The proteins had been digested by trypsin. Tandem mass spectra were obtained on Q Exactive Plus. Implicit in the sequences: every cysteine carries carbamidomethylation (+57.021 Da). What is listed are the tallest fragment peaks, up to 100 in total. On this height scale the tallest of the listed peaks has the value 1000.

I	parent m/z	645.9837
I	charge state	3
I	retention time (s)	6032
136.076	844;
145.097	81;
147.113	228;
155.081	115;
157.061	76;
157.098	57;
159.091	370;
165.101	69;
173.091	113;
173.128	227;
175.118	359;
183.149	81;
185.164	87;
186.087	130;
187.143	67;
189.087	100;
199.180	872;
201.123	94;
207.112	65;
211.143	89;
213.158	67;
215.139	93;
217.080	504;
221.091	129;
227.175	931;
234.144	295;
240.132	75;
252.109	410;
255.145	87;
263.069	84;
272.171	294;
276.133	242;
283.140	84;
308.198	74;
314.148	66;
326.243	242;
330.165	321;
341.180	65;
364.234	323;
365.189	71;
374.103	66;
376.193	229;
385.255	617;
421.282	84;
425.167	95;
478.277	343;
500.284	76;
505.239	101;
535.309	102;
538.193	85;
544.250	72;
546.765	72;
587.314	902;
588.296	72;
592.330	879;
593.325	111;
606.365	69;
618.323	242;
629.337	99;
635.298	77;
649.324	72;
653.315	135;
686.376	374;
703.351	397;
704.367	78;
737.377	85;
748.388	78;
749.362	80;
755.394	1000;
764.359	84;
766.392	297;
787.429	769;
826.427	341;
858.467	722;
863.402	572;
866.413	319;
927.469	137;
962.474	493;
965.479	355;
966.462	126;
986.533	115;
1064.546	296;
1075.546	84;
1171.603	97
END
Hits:
  LLFQM(+15.99)DSSATAYGSTISK	0.99
PTMs: oxidation on M5 | Formula: C84H134N20O30S | Share of listed intensity explained: 30% | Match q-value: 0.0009
Ion assignments: 147.11 (y1); 234.14 (y2); 535.31 (y5); 592.33 (y6); 755.39 (y7); 826.43 (y8); 927.47 (y9); 227.18 (b2); 764.36 (b6); 737.38 (y7-H2O); 635.30 (y13-H2O^2); 199.18 (a2); 538.19 (internal FQM(+15.99)D); 136.08 (imm(Y))
Looks chimeric with: EESPPLIGQQATVSDIPR (3+), giving 175.12 (y1); 272.17 (y2); 385.26 (y3); 500.28 (y4); 587.31 (y5); 653.32 (b6); 766.39 (b7); 787.43 (y7); 858.47 (y8); 1171.60 (y11)